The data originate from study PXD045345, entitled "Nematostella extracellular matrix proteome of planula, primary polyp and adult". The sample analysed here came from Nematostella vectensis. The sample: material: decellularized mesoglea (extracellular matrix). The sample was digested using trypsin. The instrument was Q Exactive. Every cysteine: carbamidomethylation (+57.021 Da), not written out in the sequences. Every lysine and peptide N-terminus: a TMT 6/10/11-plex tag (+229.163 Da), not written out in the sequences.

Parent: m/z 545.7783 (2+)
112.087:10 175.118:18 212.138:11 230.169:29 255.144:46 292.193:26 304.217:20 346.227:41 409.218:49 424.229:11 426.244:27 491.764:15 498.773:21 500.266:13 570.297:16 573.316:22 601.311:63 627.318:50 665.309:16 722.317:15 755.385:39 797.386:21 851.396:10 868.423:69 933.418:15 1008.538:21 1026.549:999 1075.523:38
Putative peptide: GSM[+15.9949]GSPGPR (90%)
Elemental formula: C41[13C]4H76N13[15N]O15S
Calculated monoisotopic mass: 1089.5440 Da
Error: -1.8 ppm
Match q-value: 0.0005
Protein's organism: Nematostella vectensis
Stretches of unproven order: G1-M3, G4-S5, P6-P8
Annotation: imm(R-NH3) (112.087), y1 (175.118), cleaved tag (230.169), y2-NH3 (255.144), a2 (346.227), y4-NH3 (409.218), y4 (426.244), y6 (570.297), b5-CH4SO (601.311), b5 (665.309), b7-CH4SO (755.385)